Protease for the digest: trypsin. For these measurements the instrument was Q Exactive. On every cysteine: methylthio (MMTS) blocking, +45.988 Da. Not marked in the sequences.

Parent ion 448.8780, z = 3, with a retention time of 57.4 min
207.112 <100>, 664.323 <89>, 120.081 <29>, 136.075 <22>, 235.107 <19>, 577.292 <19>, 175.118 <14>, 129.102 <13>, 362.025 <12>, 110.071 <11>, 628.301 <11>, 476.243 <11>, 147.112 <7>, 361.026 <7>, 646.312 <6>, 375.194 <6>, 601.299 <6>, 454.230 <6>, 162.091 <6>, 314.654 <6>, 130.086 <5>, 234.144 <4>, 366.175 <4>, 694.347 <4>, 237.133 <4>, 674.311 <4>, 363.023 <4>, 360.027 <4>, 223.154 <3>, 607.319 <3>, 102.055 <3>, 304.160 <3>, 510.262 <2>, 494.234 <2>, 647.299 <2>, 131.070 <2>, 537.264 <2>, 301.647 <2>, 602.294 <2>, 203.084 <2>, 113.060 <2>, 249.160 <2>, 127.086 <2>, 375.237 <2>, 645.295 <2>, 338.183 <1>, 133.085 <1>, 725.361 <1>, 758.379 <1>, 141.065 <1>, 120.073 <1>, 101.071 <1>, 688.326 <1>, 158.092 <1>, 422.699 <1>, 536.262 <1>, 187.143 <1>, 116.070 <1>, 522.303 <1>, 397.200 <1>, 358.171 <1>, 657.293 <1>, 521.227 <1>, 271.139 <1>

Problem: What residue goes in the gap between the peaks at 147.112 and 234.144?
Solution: Observed difference: 87.032. Matching residue: serine (S). Residue mass: 87.032.

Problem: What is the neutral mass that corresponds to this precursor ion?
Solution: The value is 1343.612 Da, the product of (m/z − 1.00728) and 3.

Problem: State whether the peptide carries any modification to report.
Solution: The answer is no.

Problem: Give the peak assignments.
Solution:
101.071,immonium Q
102.055,immonium E
110.071,immonium H
120.081,immonium F
129.102,y(1)-H2O
130.086,y(1)-NH3
136.075,immonium Y
147.112,y(1)
234.144,y(2)
237.133,b(2)
338.183,a(3)
366.175,b(3)
454.230,y(4)
494.234,b(4)
601.299,y(5)
657.293,b(5)
688.326,y(6)

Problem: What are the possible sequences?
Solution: VHEQYSFGYSK
P(correct): 99%

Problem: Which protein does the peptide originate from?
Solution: Phospholipid:diacylglycerol acyltransferase (LRO1, P40345), residues 483 to 493.